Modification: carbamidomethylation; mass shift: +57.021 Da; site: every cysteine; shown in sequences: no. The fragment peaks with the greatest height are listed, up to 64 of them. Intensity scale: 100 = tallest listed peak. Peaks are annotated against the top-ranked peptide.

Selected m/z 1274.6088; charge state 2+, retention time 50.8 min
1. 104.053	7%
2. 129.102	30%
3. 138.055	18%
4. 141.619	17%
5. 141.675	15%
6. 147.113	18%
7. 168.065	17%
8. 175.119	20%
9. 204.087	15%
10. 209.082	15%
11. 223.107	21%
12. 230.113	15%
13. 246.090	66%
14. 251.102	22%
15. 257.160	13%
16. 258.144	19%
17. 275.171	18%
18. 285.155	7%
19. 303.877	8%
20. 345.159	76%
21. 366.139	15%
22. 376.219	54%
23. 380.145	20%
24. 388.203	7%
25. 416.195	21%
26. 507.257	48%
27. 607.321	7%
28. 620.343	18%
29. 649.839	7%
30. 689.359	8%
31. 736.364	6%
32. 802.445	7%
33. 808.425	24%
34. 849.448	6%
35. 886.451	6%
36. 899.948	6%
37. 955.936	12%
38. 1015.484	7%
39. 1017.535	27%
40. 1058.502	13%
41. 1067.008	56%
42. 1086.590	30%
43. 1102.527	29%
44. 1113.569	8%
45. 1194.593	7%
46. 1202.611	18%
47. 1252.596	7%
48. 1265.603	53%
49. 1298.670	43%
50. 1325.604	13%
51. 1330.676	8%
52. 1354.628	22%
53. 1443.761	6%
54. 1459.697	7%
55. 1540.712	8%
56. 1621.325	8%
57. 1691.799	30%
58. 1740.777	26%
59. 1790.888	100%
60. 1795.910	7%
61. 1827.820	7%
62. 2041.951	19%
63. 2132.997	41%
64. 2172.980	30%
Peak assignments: {"y1 +K": 147.113, "y2 +Q": 275.171, "y3 +T": 376.219, "y4 +M": 507.257, "y5 +L": 620.343, "y7 +ST": 808.425, "y10 +WAE": 1194.593, "y14": 1691.799, "y18": 2132.997, "y18²⁺": 1067.008, "y19²⁺ +A": 1102.527, "b2 +MN": 246.090, "b3 +V": 345.159, "b4 +A": 416.195, "b12": 1354.628, "b13 +W": 1540.712, "b15 +AE": 1740.777, "b16 +S": 1827.820, "b18 +TL": 2041.951, "b19 +M": 2172.980, "y1-H2O": 129.102, "y2-H2O": 257.160, "y2-NH3": 258.144, "y18-NH3²⁺": 1058.502, "b17-H2O²⁺": 955.936, "a4": 388.203, "p-H2O²⁺": 1265.603, "TQ internal": 230.113, "NVA internal": 285.155, "M immonium": 104.053}
Rank 1: MNVAPACLPERDWAESTLMTQK
Estimated confidence: 99%
Mods: only the fixed ones
Error: +4.3 ppm
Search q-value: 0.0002
Source protein: Coagulation factor X (F10, P00742)
Species: Homo sapiens
Residues whose order the peaks leave open: M1-N2, P5-L8, P9-D12, A14-E15

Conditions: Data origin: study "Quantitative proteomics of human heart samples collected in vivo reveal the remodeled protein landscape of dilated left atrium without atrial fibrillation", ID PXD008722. Sample organism: Homo sapiens. Recorded for this sample: material: right atrium biopsy; clinical group: mitral valve regurgitation; fraction: 9. The proteins were cleaved with trypsin. Acquisition details: instrument Q Exactive, fragmentation HCD.